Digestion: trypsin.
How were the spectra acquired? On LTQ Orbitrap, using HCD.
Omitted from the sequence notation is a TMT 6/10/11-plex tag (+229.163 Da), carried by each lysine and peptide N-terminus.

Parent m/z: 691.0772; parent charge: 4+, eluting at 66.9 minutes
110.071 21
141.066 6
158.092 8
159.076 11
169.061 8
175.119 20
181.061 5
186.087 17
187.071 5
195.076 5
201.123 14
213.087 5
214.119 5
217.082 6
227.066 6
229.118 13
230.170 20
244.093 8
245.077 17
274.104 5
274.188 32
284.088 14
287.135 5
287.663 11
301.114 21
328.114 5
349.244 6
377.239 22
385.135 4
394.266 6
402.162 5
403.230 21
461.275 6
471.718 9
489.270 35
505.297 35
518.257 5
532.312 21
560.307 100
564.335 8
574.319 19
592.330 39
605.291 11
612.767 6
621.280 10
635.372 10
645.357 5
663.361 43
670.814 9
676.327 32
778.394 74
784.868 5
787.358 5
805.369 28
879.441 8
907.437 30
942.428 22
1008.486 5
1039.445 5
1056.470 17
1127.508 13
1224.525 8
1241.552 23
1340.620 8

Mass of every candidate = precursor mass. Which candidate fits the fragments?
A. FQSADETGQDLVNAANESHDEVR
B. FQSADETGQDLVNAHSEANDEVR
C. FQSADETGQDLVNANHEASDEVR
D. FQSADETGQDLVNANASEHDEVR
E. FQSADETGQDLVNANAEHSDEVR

(C)
The matched b and y ions number 18 for A, 18 for B, 23 for C, 20 for D and 21 for E.

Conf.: confident
Fragment matches: 175.119 y1, 274.188 y2, 403.230 y3, 518.257 y4, 605.291 y5, 676.327 y6, 805.369 y7, 942.428 y8, 471.718 y8^2, 1056.470 y9, 1127.508 y10, 1241.552 y11, 621.280 y11^2, 1340.620 y12, 670.814 y12^2, 784.868 y14^2, 377.239 b1, 505.297 b2, 592.330 b3, 663.361 b4, 778.394 b5, 907.437 b6, 1008.486 b7, 158.092 y1-NH3, 787.358 y7-H2O, 1039.445 y9-NH3, 1224.525 y11-NH3, 612.767 y11-NH3^2, 574.319 b3-H2O, 645.357 b4-H2O, 349.244 a1, 564.335 a3, 635.372 a4, 879.441 a6, 141.066 int SA-H2O, 159.076 int SA, 186.087 int GQ, 187.071 int AD, 201.123 int DL-CO, 214.119 int VN, 217.082 int DE-CO, 227.066 int DE-H2O, 229.118 int DL, 244.093 int QD, 245.077 int DE, 274.104 int SAD, 287.135 int QSA, 301.114 int GQD, 402.162 int QSAD, 110.071 imm H, 230.170 whole tag